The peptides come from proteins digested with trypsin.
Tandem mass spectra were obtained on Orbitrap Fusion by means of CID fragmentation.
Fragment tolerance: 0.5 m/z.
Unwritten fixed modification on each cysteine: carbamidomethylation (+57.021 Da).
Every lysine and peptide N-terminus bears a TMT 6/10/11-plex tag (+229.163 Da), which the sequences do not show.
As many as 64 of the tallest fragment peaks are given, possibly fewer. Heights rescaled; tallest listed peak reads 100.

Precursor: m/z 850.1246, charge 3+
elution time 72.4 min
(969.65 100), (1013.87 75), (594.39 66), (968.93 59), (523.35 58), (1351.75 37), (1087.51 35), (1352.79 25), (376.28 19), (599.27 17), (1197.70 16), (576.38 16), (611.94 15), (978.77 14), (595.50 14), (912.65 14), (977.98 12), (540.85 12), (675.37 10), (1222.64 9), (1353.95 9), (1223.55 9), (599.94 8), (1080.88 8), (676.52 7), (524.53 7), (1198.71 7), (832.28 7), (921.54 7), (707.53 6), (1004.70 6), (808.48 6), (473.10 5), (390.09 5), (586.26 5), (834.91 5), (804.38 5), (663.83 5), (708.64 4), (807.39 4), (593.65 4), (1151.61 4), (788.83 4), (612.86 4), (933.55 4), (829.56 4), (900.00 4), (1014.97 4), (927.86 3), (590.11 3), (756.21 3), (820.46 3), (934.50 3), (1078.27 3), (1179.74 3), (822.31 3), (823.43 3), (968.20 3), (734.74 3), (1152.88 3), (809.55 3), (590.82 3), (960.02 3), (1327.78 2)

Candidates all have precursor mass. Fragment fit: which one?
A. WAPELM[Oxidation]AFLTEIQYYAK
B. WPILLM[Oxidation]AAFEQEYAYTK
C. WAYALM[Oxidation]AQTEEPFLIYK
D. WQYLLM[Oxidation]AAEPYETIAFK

Candidate D. b and y ions matched in the spectrum: 3 for A, 1 for B, 3 for C and 16 for D.

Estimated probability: 0.99
Peak labels: 1013.87 = b15²⁺ | 594.39 = y3 | 968.93 = b14-H2O²⁺ | 523.35 = y2 | 1351.75 = b9 | 1087.51 = b16²⁺ | 1352.79 = b9 iso1 | 376.28 = y1 | 599.27 = y8²⁺ | 1197.70 = y8 | 576.38 = y3-H2O | 611.94 = b8²⁺ | 595.50 = y3 iso1 | 912.65 = b13-H2O²⁺ or y14-H2O²⁺ | 977.98 = b14²⁺ | 540.85 = b6²⁺ | 1222.64 = b8 | 1223.55 = b8 iso1 | 524.53 = y2 iso1 | 1198.71 = y8 iso1 | 663.83 = y9²⁺ | 1151.61 = b7 | 933.55 = b5 | 820.46 = b4